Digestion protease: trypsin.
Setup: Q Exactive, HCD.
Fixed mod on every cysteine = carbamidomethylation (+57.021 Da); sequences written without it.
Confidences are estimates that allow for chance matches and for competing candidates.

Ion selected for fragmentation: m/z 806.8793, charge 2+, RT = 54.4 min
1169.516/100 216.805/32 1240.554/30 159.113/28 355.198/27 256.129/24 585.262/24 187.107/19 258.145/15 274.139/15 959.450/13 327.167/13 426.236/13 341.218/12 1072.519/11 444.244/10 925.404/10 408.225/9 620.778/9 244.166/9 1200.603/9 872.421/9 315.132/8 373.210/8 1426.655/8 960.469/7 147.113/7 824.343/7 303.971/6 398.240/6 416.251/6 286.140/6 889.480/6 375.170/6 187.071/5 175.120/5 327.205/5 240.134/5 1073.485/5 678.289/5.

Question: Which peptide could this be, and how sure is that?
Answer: SVSVAPFTCQ(+0.98)TSEAK (90%)

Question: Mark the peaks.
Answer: y1+ = 147.113, y7+ = 824.343, y8+ = 925.404, y10+ = 1169.516, y10++ = 585.262, y11+ = 1240.554, y11++ = 620.778, y13+ = 1426.655, b2+ = 187.107, b3+ = 274.139, b4+ = 373.210, b5+ = 444.244, b3-H2O+ = 256.129, b4-H2O+ = 355.198, b5-H2O+ = 426.236, a2+ = 159.113, a5+ = 416.251, int. SVA-H2O = 240.134, int. SVA = 258.145

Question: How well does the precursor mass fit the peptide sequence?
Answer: With a calculated m/z of 806.8798, the error comes to -0.6 ppm.

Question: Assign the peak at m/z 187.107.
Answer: Assignment for m/z 187.107: b2+, i.e. the first 2 residues (SV), charge 1+.

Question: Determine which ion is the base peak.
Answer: At m/z 1169.516: y10+, corresponding to the last 10 residues (PFTCQTSEAK), charge 1+.